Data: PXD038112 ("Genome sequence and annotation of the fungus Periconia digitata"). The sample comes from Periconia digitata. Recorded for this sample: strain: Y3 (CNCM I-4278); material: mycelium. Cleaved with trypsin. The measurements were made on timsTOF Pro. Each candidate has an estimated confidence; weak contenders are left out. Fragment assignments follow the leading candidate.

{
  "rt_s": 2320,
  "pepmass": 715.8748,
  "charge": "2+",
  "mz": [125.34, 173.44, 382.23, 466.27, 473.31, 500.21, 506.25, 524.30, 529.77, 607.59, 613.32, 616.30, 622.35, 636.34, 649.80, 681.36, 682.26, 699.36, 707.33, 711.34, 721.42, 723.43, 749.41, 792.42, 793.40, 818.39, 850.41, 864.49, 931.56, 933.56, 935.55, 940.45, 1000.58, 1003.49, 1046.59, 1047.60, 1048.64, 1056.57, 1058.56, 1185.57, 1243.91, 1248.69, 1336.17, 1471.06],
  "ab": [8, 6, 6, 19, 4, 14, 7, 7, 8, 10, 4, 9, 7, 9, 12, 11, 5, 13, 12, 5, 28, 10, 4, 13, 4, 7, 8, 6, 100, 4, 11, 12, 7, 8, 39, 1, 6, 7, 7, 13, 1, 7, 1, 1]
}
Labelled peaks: y4 473.31 | y6 +TF 721.42 | y8 +PL 931.56 | y9 +D 1046.59 | b11 1185.57
Likeliest peptide: [-17.0265]-QSSVDPLTFNIVK
Reliability: 90%
Competing matches: -
Modified residues: cyclisation to pyroglutamate on the N-terminus | Precursor error: -7.2 ppm | Backbone bonds with an ion: 5 of 12 | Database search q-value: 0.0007 | Species: Periconia digitata | Precursor neutral mass: 1429.735 Da | Stretches of unproven order: Q1-V4, P6-L7, T8-F9, N10-I11, V12-K13